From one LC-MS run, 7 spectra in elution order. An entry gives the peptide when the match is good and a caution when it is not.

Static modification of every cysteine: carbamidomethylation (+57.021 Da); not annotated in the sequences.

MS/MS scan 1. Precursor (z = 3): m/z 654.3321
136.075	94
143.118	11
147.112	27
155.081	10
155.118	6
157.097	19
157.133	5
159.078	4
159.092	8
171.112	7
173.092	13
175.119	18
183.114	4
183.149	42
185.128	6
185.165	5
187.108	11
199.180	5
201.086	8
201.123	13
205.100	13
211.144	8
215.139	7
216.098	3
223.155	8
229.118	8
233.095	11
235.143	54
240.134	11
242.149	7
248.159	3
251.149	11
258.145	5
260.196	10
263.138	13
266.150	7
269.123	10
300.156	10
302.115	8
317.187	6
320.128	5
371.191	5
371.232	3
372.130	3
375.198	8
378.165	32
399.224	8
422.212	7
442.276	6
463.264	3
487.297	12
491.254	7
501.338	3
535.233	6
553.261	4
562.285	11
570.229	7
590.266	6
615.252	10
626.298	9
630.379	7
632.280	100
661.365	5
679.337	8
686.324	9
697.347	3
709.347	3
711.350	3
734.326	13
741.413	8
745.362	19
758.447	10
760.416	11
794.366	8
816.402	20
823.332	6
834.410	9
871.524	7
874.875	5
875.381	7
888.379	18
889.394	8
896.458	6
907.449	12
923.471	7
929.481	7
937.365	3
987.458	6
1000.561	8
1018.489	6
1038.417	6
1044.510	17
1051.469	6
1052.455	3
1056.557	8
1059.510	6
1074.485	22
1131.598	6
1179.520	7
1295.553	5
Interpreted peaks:
mz,ion
147.112,y1
260.196,y2
501.338,y4
630.379,y5
871.524,y7
1000.561,y8
1131.598,y9
201.086,b2
741.413,y6-NH3
173.092,a2
Plausible peptides:
- AQ[Deamidated]KDEEKMEIQEIQLK [0.85]
Mods: deamidation on Q2; Mass error: -4.0 ppm; Taxon: Mus musculus

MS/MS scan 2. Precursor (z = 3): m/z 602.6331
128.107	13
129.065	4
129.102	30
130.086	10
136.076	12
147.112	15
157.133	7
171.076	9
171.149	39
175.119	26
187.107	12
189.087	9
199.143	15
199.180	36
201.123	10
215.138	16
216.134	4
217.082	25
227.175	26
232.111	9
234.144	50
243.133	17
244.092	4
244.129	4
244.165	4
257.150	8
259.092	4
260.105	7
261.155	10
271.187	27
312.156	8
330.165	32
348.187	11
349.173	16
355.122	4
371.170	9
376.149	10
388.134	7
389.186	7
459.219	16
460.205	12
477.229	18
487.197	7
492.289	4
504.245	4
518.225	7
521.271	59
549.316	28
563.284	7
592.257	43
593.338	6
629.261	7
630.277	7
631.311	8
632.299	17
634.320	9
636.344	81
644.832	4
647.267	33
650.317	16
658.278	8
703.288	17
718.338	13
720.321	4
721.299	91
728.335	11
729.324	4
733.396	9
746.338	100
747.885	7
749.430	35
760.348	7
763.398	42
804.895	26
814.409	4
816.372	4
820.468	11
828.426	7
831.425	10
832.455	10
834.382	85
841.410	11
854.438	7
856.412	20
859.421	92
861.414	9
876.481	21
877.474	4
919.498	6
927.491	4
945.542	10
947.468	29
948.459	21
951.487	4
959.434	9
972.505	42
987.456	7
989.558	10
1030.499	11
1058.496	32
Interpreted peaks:
mz,ion
147.112,y1
234.144,y2
349.173,y3
477.229,y4
592.257,y5
721.299,y6
834.382,y7
947.468,y8
644.832,y11²⁺
389.186,b3
518.225,b4
647.267,b5
746.338,b6
859.421,b7
972.505,b8
129.102,y1-H2O
130.086,y1-NH3
216.134,y2-H2O
459.219,y4-H2O
460.205,y4-NH3
703.288,y6-H2O
816.372,y7-H2O
371.170,b3-H2O
629.261,b5-H2O
841.410,b7-H2O
718.338,a6
831.425,a7
199.180,internal LL-CO
215.138,internal LE-CO
227.175,internal LL
243.133,internal LE
244.092,internal DQ
259.092,internal EE
388.134,internal EEE
Plausible peptides:
- KMEEEVLLLEDQN[Deamidated]SK [0.90]
- KMEEEVLLLEDQ[Deamidated]NSK [0.10]
The peaks do not settle the modification site.
Mods: deamidation on N13; Mass error: +0.6 ppm; Taxon: Mus musculus

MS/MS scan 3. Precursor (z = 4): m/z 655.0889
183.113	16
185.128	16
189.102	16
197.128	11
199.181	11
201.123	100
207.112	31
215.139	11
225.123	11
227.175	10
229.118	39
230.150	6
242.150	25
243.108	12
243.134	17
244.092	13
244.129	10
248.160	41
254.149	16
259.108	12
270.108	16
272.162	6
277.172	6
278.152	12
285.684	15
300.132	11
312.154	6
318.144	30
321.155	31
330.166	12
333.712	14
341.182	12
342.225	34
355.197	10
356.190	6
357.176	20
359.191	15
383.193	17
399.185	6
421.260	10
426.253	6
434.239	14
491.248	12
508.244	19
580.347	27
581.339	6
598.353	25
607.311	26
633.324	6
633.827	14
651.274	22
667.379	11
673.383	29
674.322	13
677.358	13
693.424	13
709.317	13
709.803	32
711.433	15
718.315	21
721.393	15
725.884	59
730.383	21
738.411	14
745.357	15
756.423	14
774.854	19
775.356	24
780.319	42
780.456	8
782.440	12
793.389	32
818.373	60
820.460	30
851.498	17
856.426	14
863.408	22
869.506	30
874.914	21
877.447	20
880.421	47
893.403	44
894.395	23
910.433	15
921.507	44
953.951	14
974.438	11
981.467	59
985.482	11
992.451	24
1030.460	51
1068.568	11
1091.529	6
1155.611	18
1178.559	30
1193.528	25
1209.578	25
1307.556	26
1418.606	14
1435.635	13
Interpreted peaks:
mz,ion
248.160,y2
189.102,y3²⁺
491.248,y4
651.274,y5
780.319,y6
893.403,y7
1030.460,y8
1193.528,y9
1307.556,y10
1435.635,y11
718.315,y11²⁺
774.854,y12²⁺
818.373,y13²⁺
874.914,y14²⁺
910.433,y15²⁺
953.951,y16²⁺
598.353,b5
711.433,b6
869.506,b8
230.150,y2-H2O
359.191,y3-H2O
1418.606,y11-NH3
709.317,y11-H2O²⁺
709.803,y11-NH3²⁺
580.347,b5-H2O
693.424,b6-H2O
780.456,b7-H2O
851.498,b8-H2O
426.253,b8-H2O²⁺
254.149,internal LSA-H2O
272.162,internal LSA
356.190,internal IQN
357.176,internal K[Acetyl]DA
775.356,y12²⁺+i
Plausible peptides:
- KK[Acetyl]DALLSALSIQNYHLECNETK [0.30]
- [Acetyl]-KKDALLSALSIQNYHLECNETK [0.20]
- K[Acetyl]KDALLSALSIQNYHLECNETK [0.10]
The peaks do not settle the modification site.

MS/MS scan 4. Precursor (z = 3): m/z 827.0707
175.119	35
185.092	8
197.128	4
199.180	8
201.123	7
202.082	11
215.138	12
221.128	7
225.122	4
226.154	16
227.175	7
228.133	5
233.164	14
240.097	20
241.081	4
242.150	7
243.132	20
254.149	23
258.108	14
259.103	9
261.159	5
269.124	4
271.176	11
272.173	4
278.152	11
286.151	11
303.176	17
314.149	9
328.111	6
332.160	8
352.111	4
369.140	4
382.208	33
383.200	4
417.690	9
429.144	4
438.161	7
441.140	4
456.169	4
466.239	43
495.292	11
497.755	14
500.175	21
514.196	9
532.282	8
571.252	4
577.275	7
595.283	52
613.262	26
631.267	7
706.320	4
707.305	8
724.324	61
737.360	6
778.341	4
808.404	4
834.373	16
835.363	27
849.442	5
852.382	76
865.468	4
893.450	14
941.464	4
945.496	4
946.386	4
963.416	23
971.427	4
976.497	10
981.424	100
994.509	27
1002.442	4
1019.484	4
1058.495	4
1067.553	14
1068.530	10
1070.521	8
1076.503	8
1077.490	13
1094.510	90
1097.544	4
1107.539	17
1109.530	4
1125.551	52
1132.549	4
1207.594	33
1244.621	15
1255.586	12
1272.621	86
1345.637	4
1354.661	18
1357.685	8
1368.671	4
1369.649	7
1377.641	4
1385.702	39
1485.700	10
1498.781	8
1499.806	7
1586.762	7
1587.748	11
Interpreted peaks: -
Plausible peptides: no confident match

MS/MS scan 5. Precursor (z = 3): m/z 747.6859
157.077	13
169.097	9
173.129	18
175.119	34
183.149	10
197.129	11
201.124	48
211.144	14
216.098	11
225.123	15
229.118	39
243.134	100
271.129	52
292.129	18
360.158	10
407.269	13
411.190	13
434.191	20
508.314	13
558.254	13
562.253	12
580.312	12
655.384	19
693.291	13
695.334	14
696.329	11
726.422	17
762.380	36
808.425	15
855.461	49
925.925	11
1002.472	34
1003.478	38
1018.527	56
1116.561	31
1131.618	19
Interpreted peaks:
mz,ion
407.269,y3
508.314,y4
655.384,y5
726.422,y6
855.461,y7
1018.527,y8
1131.618,y9
271.129,b2
434.191,b3
562.253,b4
693.291,b5
243.134,a2
216.098,internal SQ
292.129,internal YQ
Plausible peptides:
- [Acetyl]-DLYQMSDSQLYEAFTFLK [0.85]
Mods: acetylation on the N-terminus; Mass error: +0.5 ppm; Taxon: Mus musculus

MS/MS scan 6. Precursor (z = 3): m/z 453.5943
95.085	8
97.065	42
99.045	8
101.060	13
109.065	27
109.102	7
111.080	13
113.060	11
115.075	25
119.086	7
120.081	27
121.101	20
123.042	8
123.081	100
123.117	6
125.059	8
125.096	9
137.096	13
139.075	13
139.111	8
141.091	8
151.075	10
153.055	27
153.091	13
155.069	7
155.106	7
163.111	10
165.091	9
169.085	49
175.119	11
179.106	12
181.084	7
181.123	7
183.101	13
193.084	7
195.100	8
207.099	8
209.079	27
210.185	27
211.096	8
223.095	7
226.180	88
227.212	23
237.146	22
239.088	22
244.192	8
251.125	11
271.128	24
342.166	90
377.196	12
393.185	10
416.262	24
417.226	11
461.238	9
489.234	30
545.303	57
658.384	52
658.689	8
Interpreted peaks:
mz,ion
175.119,y1
416.262,y3
545.303,y4
658.384,y5
271.128,b2
342.166,b3
489.234,b4
461.238,a4
120.081,imm. F
Plausible peptides:
- [Acetyl]-LDAFLVLEQLR [0.85]
Mods: acetylation on the N-terminus; Mass error: +0.4 ppm; Taxon: Mus musculus

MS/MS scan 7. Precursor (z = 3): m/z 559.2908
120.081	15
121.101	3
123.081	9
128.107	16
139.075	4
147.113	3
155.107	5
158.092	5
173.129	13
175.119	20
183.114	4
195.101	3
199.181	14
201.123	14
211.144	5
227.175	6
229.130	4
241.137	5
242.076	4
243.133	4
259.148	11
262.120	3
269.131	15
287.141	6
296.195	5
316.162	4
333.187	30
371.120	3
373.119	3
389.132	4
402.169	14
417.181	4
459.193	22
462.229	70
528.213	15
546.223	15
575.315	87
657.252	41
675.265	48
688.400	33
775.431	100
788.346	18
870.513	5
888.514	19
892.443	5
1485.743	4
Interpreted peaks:
mz,ion
175.119,y1
333.187,y3
462.229,y4
575.315,y5
688.400,y6
775.431,y7
888.514,y8
287.141,b2
402.169,b3
459.193,b4
546.223,b5
675.265,b6
788.346,b7
158.092,y1-NH3
229.130,y2-NH3
316.162,y3-NH3
269.131,b2-H2O
528.213,b5-H2O
657.252,b6-H2O
259.148,a2
173.129,internal LS-CO
183.114,internal LS-H2O
199.181,internal IL-CO
201.123,internal LS
227.175,internal IL
243.133,internal EI
389.132,internal DGSE
Plausible peptides:
- [Delta:H(2)C(2)]-LM[Oxidation]DGSEILSLLESAR [0.90]
Mods: an acetaldehyde adduct on the N-terminus and oxidation on M2; Mass error: +0.4 ppm; Taxon: Mus musculus

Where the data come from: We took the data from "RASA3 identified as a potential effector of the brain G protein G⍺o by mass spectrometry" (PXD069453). Source organism: Mus musculus. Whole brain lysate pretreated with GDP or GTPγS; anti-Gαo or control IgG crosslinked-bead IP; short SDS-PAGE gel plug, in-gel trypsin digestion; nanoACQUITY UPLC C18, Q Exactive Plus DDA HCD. The peptides come from proteins digested with trypsin. Mass spectrometer used: Q Exactive Plus.